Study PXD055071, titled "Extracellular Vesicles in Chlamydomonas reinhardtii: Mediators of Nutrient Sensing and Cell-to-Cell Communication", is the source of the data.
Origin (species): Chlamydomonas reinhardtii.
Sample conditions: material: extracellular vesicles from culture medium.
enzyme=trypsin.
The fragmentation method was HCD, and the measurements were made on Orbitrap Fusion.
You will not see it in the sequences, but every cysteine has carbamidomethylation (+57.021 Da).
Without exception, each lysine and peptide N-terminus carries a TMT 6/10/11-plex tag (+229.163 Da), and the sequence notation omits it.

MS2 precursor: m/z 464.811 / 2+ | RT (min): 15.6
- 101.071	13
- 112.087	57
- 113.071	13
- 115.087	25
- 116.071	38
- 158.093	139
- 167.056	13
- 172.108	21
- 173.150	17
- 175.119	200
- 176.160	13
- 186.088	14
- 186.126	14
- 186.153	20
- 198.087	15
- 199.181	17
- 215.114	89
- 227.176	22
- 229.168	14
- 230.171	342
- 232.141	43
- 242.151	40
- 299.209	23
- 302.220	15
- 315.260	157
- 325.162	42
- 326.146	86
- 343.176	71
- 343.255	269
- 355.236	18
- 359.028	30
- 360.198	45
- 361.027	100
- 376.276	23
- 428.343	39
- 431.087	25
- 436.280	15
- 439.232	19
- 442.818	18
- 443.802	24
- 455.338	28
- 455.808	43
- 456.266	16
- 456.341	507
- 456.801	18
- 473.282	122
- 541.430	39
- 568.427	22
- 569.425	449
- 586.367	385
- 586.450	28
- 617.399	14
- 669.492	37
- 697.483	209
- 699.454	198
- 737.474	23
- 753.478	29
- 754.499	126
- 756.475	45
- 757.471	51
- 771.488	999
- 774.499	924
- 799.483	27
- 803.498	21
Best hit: ILLAGGR (confidence 0.40); or LLLAGGR (confidence 0.40)
I/L variants: identical fragment masses.
Assignments under the best match: immonium R-NH3 at 112.087, y1-NH3 at 158.093, y1 at 175.119, internal-AGG at 186.088, internal-LL-CO at 199.181, y2-NH3 at 215.114, internal-LL at 227.176, cleaved tag at 230.171, y2 at 232.141, internal-LAG at 242.151, a1 at 315.260, y4-NH3 at 343.176, b1 at 343.255, internal-LLAG at 355.236, y4 at 360.198, a2 at 428.343, p-H2O^2 at 455.808, b2 at 456.341, y5 at 473.282, a3 at 541.430, b3 at 569.425, y6 at 586.367, b5 at 697.483, b6 at 754.499